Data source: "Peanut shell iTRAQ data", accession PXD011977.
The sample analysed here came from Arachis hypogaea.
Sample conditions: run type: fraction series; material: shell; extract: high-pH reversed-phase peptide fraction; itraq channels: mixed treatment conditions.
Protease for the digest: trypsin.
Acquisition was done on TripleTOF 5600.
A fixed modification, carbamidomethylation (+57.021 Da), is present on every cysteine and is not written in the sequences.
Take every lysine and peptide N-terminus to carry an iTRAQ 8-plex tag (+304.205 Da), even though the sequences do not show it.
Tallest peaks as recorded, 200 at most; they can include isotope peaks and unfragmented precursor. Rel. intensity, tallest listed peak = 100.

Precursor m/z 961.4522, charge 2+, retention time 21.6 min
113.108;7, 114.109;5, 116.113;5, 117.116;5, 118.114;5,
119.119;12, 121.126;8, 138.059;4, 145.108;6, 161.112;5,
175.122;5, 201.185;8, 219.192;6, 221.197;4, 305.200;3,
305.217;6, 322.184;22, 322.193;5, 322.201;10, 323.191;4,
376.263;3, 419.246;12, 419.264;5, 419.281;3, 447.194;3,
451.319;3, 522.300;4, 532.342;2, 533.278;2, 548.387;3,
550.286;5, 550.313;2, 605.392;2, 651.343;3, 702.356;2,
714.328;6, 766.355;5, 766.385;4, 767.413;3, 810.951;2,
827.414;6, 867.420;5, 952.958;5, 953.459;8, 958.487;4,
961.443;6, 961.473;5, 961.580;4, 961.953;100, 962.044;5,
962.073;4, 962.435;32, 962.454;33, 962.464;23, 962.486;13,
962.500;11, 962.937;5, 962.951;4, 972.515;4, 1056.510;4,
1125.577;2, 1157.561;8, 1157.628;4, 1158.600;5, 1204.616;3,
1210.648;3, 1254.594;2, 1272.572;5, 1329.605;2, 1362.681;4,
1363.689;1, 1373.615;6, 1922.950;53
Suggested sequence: NMTNTTQLNYDFR
Estimated probability: 98%
Elemental formula: C75[13C]7H128N23[15N]O27S
Monoisotopic mass: 1920.9307 Da
Error: -21.2 ppm
Species: Arachis hypogaea
Annotation: y2 at 322.184; tag reporter at 119.119; precursor-NH3++ M+1 at 953.459; y9 at 1157.561; tag reporter at 113.108; y6 at 827.414; y5 at 714.328; whole tag at 305.217; tag reporter at 118.114; b1 at 419.264; precursor++ at 961.473; b2 at 550.286; tag reporter at 114.109; tag reporter at 116.113; tag reporter at 117.116; y1 at 175.122; precursor-NH3++ at 952.958; y8 at 1056.510; a2 at 522.300; y2 M+1 at 323.191; b3 at 651.343; y10-NH3 at 1254.594; b2-NH3 at 533.278